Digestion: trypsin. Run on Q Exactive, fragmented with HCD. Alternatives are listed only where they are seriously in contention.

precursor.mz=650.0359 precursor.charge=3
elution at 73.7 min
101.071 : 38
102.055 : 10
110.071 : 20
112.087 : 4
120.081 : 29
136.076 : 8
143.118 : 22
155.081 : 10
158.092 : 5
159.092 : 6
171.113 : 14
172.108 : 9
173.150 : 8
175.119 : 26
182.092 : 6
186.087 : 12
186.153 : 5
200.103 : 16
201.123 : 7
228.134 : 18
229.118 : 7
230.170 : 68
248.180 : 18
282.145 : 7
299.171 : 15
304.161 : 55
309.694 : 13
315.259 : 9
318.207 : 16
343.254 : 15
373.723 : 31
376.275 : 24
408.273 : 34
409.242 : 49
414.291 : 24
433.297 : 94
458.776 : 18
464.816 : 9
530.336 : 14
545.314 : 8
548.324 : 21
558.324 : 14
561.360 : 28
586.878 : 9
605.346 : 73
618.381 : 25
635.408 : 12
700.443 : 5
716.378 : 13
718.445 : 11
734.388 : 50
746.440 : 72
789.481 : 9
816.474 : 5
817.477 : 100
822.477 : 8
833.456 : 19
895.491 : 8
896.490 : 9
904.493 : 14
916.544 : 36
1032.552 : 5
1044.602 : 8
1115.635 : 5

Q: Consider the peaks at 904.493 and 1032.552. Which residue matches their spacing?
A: The peaks are 128.059 apart, matching glutamine (Q) with residue mass 128.059.

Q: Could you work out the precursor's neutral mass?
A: 1947.086 Da [(m/z − 1.00728) × 3].

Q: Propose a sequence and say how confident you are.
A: [TMT6plex]-LAFGQAVQAVEGDGK[TMT6plex] (prob. 0.99)

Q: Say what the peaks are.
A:
m/z 817.477: b6
m/z 433.297: y2
m/z 605.346: y4
m/z 746.440: b5
m/z 230.170: cleaved tag
m/z 734.388: y5
m/z 101.071: immonium Q
m/z 916.544: b7
m/z 120.081: immonium F
m/z 561.360: b3
m/z 618.381: b4
m/z 414.291: b2
m/z 376.275: y1
m/z 143.118: internal AV-CO
m/z 548.324: y3
m/z 833.456: y6
m/z 228.134: internal VQ
m/z 200.103: internal QA
m/z 343.254: b1
m/z 299.171: internal QAV
m/z 171.113: internal AV
m/z 904.493: y7
m/z 716.378: y5-H2O
m/z 186.087: internal GQ
m/z 718.445: a5
m/z 102.055: immonium E
m/z 789.481: a6
m/z 315.259: a1
m/z 172.108: internal QA-CO
m/z 1044.602: b8
m/z 229.118: internal VE
m/z 201.123: internal VE-CO
m/z 1115.635: b9
m/z 158.092: internal GQ-CO
m/z 1032.552: y8

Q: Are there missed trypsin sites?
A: None were missed.

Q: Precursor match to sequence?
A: Error +1.4 ppm vs. calculated m/z 650.0350.

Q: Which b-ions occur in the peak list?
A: b1, b2, b3, b4, b5, b6, b7, b8 and b9.

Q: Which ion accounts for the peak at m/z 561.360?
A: mz=561.360; ion=b3; description=the first 3 residues (LAF), charge 1+